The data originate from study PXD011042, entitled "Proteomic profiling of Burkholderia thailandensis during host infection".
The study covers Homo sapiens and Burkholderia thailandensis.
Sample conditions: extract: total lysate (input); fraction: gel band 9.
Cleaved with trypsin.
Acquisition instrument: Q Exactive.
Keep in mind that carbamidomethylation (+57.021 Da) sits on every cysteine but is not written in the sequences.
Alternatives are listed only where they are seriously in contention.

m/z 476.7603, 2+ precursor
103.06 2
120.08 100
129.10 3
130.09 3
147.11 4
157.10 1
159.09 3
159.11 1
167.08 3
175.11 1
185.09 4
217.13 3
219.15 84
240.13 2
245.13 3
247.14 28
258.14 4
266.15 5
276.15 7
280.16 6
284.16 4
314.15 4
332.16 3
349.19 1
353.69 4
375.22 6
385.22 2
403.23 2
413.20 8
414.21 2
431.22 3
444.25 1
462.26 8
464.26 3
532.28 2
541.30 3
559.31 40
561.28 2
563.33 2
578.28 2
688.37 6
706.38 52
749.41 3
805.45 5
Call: FVFPSVEK
Est. probability: 99%
PTMs: none
Chemical formula: C47H69N9O12
Stretches of unproven order: none
Ions assigned: 120.08 (Imm-F), 129.10 (y1-H2O), 130.09 (y1-NH3), 147.11 (y1), 157.10 (int PS-CO), 167.08 (int PS-H2O), 185.09 (int PS), 217.13 (int FP-CO), 219.15 (a2), 245.13 (int FP), 247.14 (b2), 258.14 (y2-H2O), 266.15 (int PSV-H2O), 276.15 (y2), 280.16 (y5(2+)), 284.16 (int PSV), 314.15 (int FPS-H2O), 332.16 (int FPS), 353.69 (y6(2+)), 375.22 (y3), 413.20 (int PSVE), 444.25 (y4-H2O), 462.26 (y4), 541.30 (y5-H2O), 559.31 (y5), 688.37 (y6-H2O), 706.38 (y6), 805.45 (y7)